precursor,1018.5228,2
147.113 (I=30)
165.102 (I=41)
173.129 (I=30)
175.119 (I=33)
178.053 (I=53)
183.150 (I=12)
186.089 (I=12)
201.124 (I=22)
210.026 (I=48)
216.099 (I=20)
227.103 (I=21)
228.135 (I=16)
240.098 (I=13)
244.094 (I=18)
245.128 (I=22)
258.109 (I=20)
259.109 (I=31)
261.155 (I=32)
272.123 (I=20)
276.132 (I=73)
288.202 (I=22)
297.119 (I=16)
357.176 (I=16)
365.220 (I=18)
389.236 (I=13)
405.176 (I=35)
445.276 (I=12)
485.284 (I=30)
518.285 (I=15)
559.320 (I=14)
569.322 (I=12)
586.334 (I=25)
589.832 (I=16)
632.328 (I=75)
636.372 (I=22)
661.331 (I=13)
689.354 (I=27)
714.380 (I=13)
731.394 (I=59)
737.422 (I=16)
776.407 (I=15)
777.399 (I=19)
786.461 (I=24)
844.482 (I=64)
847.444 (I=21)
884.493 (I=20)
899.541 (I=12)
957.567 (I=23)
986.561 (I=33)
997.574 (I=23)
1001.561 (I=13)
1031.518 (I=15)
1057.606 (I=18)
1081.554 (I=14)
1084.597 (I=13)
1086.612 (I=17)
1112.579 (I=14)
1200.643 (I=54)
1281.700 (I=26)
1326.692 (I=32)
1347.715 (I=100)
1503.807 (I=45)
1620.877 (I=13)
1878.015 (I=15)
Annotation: 147.113 [y1], 389.236 [y3], 518.285 [y4], 632.328 [y5], 731.394 [y6], 844.482 [y7], 957.567 [y8], 1086.612 [y9], 1200.643 [y10], 1347.715 [y11], 1503.807 [y13], 276.132 [b2], 405.176 [b3], 714.380 [y6-NH3], 259.109 [b2-NH3], 357.176 [NEI internal]
Best hit: FQEQGVFNEILVNEIEK
Certainty: 0.99
Formula: C92H142N22O30
Mass error: +2.4 ppm
Bonds covered: 13 of 16
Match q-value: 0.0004
Protein match: GTPase-activating protein BEM2/IPL2 (BEM2, P39960)
Species: Saccharomyces cerevisiae
Observed mass: 2035.031 Da
Order not fixed by the main ion series: F1-Q2, G5-V6, I15-E16

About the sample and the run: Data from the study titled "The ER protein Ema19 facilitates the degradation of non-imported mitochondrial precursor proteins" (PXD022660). Species listed for the study: Chlamydomonas reinhardtii and Saccharomyces cerevisiae. Experimental condition: material: cell lysate; medium: full medium with 2% glucose; extract: GFP-Trap co-immunoprecipitation, on-bead tryptic digest. The digestion used trypsin. What were the spectra measured on? Q Exactive HF. Processing: isotope clusters collapsed and converted to charge 1; other peaks left as measured.